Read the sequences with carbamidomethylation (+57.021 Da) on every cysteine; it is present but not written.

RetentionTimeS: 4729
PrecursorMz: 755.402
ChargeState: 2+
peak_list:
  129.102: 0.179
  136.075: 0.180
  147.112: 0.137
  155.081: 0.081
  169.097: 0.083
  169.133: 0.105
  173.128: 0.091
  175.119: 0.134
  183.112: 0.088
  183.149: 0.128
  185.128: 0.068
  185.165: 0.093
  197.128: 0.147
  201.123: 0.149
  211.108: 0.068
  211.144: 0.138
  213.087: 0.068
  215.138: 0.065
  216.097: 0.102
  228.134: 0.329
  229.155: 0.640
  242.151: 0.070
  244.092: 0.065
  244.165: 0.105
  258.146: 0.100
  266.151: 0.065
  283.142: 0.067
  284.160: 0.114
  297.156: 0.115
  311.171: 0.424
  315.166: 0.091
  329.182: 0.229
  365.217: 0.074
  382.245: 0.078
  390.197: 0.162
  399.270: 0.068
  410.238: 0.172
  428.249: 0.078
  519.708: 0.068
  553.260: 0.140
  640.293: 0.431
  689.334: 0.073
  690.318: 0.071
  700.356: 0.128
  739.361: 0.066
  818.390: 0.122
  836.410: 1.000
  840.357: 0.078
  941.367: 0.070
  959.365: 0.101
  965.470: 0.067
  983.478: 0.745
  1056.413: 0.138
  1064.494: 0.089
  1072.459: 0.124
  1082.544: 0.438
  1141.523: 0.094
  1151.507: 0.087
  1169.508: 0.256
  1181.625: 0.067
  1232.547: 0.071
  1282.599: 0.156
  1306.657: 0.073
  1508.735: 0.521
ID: LNTVVFPVSYNEK, probability 0.99
Mods: none
Chemical formula: C70H108N16O21
Monoisotopic mass: 1508.7875 Da
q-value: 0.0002
Observed mass: 1508.789 Da
Residues the ladder does not order: L1-N2, N11-E12
Marked peaks: 147.112 [y1] | 390.197 [y3] | 553.260 [y4] | 640.293 [y5] | 739.361 [y6] | 836.410 [y7] | 983.478 [y8] | 1082.544 [y9] | 1181.625 [y10] | 228.134 [b2] | 329.182 [b3] | 428.249 [b4] | 129.102 [y1-H2O] | 258.146 [y2-H2O] | 965.470 [y8-H2O] | 211.108 [b2-NH3] | 311.171 [b3-H2O] | 410.238 [b4-H2O] | 169.133 [int. PV-CO] | 173.128 [int. TV-CO] | 183.112 [int. TV-H2O] | 197.128 [int. PV] | 201.123 [int. TV] | 216.097 [int. NT] | 244.092 [int. NE] | 266.151 [int. PVS-H2O] | 284.160 [int. PVS] | 297.156 [int. NTV-H2O] | 315.166 [int. NTV] | 136.075 [imm. Y]

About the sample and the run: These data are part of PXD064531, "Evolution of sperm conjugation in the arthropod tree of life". Sample details: organism: Cuerna striata; material: spermatostyles (pooled from several males); extract: SDS-PAGE gel slice, in-gel tryptic digest; fraction: gel slice 4. Peptides were generated by digestion with trypsin. Instrument of acquisition: Orbitrap Fusion Lumos.